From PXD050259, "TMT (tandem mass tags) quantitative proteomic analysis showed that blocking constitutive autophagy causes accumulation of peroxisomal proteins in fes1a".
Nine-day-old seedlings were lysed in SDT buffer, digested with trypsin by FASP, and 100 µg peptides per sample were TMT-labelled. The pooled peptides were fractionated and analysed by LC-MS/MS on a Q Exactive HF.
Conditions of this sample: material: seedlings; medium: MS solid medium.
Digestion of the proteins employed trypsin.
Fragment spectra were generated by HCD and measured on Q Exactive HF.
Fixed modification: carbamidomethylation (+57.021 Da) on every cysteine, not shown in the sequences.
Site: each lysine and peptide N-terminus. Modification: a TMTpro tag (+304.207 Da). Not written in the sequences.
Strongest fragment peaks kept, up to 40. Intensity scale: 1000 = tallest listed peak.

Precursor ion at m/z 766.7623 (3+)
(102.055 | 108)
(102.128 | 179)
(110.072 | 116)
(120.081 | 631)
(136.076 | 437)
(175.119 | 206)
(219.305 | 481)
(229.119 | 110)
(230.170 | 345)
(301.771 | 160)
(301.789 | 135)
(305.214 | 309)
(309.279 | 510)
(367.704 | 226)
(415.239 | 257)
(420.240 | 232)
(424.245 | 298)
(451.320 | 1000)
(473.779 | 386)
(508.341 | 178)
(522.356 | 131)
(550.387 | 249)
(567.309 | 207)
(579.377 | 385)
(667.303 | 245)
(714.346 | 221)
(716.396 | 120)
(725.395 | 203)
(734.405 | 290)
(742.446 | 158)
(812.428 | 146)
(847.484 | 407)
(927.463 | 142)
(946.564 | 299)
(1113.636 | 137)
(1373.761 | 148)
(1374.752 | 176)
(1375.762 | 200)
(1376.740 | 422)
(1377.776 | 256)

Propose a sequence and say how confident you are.
AQETIVIGLAADSGCGK
Certainty: almost certain, 99%

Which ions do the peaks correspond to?
- 102.055: immonium E
- 305.214: intact tag
- 451.320: y1
- 508.341: y2
- 716.396: b4-H2O
- 725.395: y4
- 734.405: b4
- 812.428: y5
- 847.484: b5
- 927.463: y6
- 946.564: b6

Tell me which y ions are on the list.
y1, y2, y4, y5 and y6.